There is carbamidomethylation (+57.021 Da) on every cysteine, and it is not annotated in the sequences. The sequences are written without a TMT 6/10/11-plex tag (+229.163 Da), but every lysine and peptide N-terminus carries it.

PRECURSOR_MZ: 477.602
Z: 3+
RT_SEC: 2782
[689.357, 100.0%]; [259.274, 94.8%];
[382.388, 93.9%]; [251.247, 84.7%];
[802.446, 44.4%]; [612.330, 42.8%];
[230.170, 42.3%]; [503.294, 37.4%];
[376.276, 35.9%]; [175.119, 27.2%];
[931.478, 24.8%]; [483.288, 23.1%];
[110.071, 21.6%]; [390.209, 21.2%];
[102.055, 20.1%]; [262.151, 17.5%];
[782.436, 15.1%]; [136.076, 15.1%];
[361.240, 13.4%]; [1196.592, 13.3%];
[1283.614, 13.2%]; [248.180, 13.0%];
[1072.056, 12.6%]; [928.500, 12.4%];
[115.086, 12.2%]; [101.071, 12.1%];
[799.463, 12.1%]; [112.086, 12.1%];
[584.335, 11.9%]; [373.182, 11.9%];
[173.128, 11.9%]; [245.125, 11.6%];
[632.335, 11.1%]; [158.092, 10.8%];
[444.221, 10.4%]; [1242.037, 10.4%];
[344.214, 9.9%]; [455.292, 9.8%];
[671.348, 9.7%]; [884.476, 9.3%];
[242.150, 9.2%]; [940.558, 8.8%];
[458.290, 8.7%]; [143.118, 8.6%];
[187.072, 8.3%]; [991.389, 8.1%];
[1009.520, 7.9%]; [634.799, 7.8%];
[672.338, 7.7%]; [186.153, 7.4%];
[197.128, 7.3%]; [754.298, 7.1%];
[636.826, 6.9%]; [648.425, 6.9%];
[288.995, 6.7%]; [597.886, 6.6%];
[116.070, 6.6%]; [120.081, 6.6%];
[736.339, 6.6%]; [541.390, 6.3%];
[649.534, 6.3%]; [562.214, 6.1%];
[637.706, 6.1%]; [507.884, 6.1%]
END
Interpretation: NREIGELQSR
Reliability: near certain, 99%
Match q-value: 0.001
Protein: Rootletin (MGAL_10B030738, A0A8B6DTX0)
Organism: Mytilus galloprovincialis
Precursor neutral mass: 1429.784 Da
Labelled peaks:
| m/z | ion |
|---|---|
| 101.07 | imm Q |
| 102.06 | imm E |
| 112.09 | imm R-NH3 |
| 158.09 | y1-NH3 |
| 175.12 | y1 |
| 230.17 | tag ion |
| 242.15 | b2-NH3 2+ |
| 245.13 | y2-NH3 |
| 262.15 | y2 |
| 344.21 | b1 |
| 373.18 | y3-NH3 |
| 390.21 | y3 |
| 483.29 | b2-NH3 |
| 503.29 | y4 |
| 612.33 | b3-NH3 |
| 632.34 | y5 |
| 671.35 | y6-H2O |
| 672.34 | y6-NH3 |
| 689.36 | y6 |
| 782.44 | b5-NH3 |
| 799.46 | b5 |
| 802.45 | y7 |
| 928.50 | b6 |
| 931.48 | y8 |

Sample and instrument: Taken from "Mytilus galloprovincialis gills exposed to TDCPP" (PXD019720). This sample is of Mytilus galloprovincialis origin. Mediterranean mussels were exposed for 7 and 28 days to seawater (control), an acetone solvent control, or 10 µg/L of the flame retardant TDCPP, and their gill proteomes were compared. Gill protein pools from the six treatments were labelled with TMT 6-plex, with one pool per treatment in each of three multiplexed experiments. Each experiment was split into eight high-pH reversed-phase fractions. The proteins underwent trypsin digestion. Spectra were acquired on LTQ Orbitrap Elite.